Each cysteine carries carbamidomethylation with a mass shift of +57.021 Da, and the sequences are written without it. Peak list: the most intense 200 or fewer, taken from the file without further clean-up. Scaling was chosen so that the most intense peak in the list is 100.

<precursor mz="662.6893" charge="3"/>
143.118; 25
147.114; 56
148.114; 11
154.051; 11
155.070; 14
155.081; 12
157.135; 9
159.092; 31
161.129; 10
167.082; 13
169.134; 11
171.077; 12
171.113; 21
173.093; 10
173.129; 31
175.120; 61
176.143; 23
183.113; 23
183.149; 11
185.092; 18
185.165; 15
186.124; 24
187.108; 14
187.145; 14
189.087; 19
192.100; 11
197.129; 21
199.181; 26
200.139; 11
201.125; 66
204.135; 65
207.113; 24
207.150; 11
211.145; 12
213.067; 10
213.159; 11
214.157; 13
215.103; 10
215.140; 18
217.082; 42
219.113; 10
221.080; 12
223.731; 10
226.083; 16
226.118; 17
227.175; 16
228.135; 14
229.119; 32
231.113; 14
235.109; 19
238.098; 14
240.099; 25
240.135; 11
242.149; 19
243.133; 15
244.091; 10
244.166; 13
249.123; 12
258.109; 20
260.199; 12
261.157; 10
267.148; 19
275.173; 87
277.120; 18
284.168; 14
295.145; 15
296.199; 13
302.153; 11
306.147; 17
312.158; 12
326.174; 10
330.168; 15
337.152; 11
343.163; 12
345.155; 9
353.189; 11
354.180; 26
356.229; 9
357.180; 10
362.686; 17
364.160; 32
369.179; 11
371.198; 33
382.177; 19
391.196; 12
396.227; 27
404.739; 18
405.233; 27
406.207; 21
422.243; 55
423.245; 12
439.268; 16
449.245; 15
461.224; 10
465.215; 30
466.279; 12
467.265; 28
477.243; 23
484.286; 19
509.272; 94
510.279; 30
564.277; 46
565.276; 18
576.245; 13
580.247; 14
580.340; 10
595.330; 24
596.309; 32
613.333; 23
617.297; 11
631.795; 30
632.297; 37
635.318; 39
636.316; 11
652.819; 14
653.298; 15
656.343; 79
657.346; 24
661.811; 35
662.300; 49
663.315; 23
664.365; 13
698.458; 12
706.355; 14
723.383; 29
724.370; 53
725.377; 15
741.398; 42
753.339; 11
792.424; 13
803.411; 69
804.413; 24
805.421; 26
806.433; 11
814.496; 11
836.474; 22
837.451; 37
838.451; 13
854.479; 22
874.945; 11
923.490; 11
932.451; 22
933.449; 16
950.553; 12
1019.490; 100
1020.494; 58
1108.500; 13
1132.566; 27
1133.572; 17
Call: QNKIEQILSEFFSFAGK
How sure: 90%
Precursor error: +10.2 ppm
Share of listed intensity explained: 56%
Bonds covered: 13 of 16
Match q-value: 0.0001
Species: Kuenenia stuttgartiensis
Observed mass: 1985.046 Da
Stretches of unproven order: Q1-I4
Ion assignments:
1019.490: y9
509.272: y5
275.173: y3
656.343: y6
803.411: y7
201.125: LS internal
204.135: y2
1020.494: y9 M+1
147.114: y1
422.243: y4
724.370: b6-NH3
741.398: b6
217.082: SE internal
837.451: b7-NH3
371.198: b6²⁺
596.309: b5-NH3
173.129: LS-CO internal
510.279: y5 M+1
723.383: b6-H2O
467.265: b4-NH3
1132.566: y10
199.181: IL-CO internal
354.180: b3-NH3
240.099: EQ-H2O internal
804.413: y7 M+1
186.124: y2-H2O
207.113: FS-CO internal
657.346: y6 M+1
595.330: b5-H2O
183.113: LS-H2O internal
613.333: b5
854.479: b7
836.474: b7-H2O
932.451: y8
258.109: EQ internal
235.109: FS internal
242.149: QI internal
189.087: SE-CO internal
484.286: b4
382.177: FFS internal
267.148: FF-CO internal
215.140: IE-CO internal
277.120: EF internal
1133.572: y10 M+1
306.147: SFA internal
362.686: b6-NH3²⁺
227.175: IL internal
933.449: y8 M+1
226.083: b2-NH3
330.168: LSE internal
295.145: FF internal
725.377: b6-NH3 M+1
243.133: IE internal
187.108: y2-NH3
838.451: b7-NH3 M+1
214.157: QI-CO internal
423.245: y4 M+1
312.158: LSE-H2O internal
466.279: b4-H2O
249.123: EF-CO internal
219.113: FA internal
356.229: NKI internal

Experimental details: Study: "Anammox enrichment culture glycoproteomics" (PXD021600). Organisms in this study: Candidatus Kuenenia stuttgartensis and Candidatus Brocadia sapporoensis. Experimental condition: material: enrichment culture biomass. The protease here was trypsin. MS2 spectra: HCD, acquired on Q Exactive.